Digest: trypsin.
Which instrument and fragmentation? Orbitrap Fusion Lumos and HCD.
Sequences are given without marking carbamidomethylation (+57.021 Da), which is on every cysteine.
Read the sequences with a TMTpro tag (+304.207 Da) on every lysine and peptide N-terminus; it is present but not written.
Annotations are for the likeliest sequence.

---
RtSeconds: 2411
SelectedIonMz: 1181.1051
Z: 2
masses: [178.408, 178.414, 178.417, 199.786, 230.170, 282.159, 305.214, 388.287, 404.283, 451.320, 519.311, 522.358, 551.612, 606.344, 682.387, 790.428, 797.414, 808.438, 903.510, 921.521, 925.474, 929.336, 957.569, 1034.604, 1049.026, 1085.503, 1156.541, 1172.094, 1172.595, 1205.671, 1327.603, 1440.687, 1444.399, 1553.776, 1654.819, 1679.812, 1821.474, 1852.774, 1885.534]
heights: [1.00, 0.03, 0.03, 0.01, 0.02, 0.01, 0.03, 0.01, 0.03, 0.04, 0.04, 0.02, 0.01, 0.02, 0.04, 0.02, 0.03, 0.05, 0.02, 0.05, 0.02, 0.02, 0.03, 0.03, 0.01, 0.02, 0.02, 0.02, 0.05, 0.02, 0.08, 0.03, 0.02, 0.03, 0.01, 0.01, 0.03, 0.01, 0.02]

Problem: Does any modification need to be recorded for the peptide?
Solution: Negative.

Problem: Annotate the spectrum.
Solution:
1327.603  y9+
921.521  b6+
808.438  b5+
1172.595  precursor-NH3++
451.320  y1+
682.387  y3+
519.311  b2+
1034.604  b7+
305.214  whole tag
404.283  b1+
797.414  y4+
1553.776  y11+
1440.687  y10+
1156.541  y7+
606.344  b3+
903.510  b6-H2O+
1085.503  y6+
1205.671  b9+
522.358  y2+
1172.094  precursor-H2O++
790.428  b5-H2O+
925.474  y5+
1654.819  y12+
1679.812  b13+

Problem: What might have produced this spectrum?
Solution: VDSTTLLGNACQDCAK [99%]

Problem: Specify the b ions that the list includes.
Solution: b1, b2, b3, b5, b6, b7, b9 and b13.